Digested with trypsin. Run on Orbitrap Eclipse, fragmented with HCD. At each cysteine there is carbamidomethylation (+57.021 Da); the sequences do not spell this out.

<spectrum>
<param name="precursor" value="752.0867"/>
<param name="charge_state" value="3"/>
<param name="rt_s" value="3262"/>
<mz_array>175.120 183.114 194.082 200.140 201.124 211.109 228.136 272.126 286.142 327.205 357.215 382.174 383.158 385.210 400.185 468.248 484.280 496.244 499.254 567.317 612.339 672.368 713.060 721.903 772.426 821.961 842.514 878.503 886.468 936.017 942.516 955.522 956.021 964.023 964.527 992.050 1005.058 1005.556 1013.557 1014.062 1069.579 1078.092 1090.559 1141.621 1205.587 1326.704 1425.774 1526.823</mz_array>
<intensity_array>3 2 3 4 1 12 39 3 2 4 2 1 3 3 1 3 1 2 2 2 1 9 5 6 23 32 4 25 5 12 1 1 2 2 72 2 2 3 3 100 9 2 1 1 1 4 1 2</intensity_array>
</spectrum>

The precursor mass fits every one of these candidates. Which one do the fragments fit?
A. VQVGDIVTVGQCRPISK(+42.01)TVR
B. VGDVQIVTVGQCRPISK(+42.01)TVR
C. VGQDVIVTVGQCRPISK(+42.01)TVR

Answer: A
Matches among the b and y ions: 15 for A, 13 for B and 11 for C.

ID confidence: 0.99
Identified fragments: 1014.062 = y18(2+); 964.527 = y17(2+); 228.136 = b2; 821.961 = y14(2+); 878.503 = y15(2+); 772.426 = y13(2+); 211.109 = b2-NH3; 936.017 = y16(2+); 1069.579 = y19-NH3(2+); 672.368 = y11(2+); 721.903 = y12(2+); 1326.704 = y11-NH3; 842.514 = y7; 200.140 = a2; 327.205 = b3; 175.120 = y1; 1005.556 = y18-NH3(2+); 272.126 = VGD internal; 385.210 = VGDI internal; 357.215 = VTVG internal; 1526.823 = y13-NH3; 956.021 = y17-NH3(2+); 1078.092 = y19(2+); 183.114 = VT-H2O internal; 1005.058 = y18-H2O(2+); 499.254 = b5; 286.142 = GDI internal; 1425.774 = y12-NH3; 612.339 = b6; 1141.621 = y9-NH3; 955.522 = y17-H2O(2+); 400.185 = QVGD internal; 201.124 = VT internal